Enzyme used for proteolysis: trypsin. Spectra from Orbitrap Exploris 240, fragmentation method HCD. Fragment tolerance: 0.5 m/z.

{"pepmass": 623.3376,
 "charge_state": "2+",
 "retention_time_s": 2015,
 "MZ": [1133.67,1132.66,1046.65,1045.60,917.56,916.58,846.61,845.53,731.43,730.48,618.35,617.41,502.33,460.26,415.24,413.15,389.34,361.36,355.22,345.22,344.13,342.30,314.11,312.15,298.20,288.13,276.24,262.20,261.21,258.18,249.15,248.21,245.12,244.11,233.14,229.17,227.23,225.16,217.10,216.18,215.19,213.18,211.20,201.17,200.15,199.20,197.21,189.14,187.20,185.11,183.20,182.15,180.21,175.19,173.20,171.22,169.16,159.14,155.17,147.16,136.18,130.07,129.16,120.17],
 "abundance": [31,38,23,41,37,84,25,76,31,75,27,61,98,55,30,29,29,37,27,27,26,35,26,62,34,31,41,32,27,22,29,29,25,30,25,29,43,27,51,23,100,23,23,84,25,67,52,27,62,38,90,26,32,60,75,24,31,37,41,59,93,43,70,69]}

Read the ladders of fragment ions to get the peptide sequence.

The precursor m/z of 623.3376 at charge 2+ translates to a neutral mass of 1244.661 Da.

With water plus a proton (19.018) as the starting point, the y ladder from the C-terminus reads:
y1 175.19: +156.17 = R
y2 276.24: +101.05 = T
y3 389.34: +113.10 = L/I
y4 502.33: +112.99 = L/I
y5 617.41: +115.08 = D
y6 730.48: +113.07 = L/I
y7 845.53: +115.05 = D
y8 916.58: +71.05 = A
y9 1045.60: +129.02 = E
y10 1132.66: +87.06 = S
MH+ exceeds the last y ion by 113.01, corresponding to L/I

With a calculated mass of 1244.661 Da, LSEADIDLITR is the matched peptide. The mass differences alone cannot distinguish L from I.

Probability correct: 99%
Marked peaks:
173.20	a2
175.19	y1
183.20	b2-H2O
201.17	b2
258.18	y2-H2O
276.24	y2
389.34	y3
502.33	y4
617.41	y5
618.35	y5 isotope
730.48	y6
731.43	y6 isotope
845.53	y7
846.61	y7 isotope
916.58	y8
917.56	y8 isotope
1045.60	y9
1046.65	y9 isotope
1132.66	y10
1133.67	y10 isotope